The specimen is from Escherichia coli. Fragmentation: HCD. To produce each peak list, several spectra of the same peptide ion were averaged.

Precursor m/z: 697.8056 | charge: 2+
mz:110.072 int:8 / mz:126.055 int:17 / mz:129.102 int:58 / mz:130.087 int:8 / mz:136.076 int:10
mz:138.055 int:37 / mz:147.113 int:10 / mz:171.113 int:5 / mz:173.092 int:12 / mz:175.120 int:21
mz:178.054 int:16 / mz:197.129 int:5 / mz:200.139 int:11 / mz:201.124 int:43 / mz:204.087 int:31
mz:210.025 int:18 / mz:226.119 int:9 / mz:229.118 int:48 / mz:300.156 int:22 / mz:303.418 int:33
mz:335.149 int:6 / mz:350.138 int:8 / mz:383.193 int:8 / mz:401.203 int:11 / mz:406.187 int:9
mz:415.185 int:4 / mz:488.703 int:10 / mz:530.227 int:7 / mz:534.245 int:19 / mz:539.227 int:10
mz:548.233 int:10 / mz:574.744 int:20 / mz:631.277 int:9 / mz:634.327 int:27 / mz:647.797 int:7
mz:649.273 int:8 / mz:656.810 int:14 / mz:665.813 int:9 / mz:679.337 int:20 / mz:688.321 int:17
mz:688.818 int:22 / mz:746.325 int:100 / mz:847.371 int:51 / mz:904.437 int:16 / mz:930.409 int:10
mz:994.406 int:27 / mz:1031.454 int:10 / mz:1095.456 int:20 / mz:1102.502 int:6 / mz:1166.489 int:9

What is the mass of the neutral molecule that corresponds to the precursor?
1393.597 Da, calculated as (m/z − 1.00728) × 2.

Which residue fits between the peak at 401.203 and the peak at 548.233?
Peak-to-peak difference 147.030; matches methionine (M) with oxidation, residue mass 147.035.

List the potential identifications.
DLATM[+15.9949]TPDQAC[+57.0215]R
Confidence in the match: very strong

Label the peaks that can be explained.
y1+ (175.12); y2+ (335.15); y3+ (406.19); y4+ (534.25); y7+ (847.37); y8+ (994.41); y9+ (1095.46); y10+ (1166.49); b2+ (229.12); b3+ (300.16); b4+ (401.20); b5+ (548.23); y7-H2O++ (415.19); y8-CH4SO+ (930.41); y8-H2O++ (488.70); y9-CH4SO+ (1031.45); y9-H2O++ (539.23); y10-CH4SO+ (1102.50); y10-H2O++ (574.74); b4-H2O+ (383.19); b5-H2O+ (530.23); b6-H2O+ (631.28); a2+ (201.12); precursor-CH4SO++ (665.81); int(AT) (173.09); int(TM[+15.9949]T) (350.14)

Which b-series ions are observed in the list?
b2, b3, b4 and b5.